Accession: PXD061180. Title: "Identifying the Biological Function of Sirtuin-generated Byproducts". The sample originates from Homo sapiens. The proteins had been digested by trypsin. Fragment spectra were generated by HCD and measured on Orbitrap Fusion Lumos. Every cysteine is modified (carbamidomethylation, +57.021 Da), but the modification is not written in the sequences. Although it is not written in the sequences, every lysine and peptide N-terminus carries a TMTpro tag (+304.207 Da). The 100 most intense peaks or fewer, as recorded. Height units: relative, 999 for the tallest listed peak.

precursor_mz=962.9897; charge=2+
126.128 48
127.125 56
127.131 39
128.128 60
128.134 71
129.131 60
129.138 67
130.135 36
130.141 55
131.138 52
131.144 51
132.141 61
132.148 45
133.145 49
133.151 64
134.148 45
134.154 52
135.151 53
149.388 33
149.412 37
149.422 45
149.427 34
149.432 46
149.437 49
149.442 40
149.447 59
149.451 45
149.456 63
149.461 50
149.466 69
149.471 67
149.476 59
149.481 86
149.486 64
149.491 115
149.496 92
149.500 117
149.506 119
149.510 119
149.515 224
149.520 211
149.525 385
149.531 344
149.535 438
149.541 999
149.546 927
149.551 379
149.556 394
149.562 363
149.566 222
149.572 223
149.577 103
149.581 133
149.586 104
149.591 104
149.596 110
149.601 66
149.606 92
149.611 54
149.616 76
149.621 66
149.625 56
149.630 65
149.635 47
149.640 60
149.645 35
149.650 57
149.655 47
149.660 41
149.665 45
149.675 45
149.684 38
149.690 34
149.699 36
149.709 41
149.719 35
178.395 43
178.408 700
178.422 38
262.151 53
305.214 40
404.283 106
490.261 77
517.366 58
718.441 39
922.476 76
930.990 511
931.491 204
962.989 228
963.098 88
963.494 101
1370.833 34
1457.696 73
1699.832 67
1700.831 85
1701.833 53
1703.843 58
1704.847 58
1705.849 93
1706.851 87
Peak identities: no ion series assigned
Likeliest peptide: no confident match
Precursor neutral mass: 1923.965 Da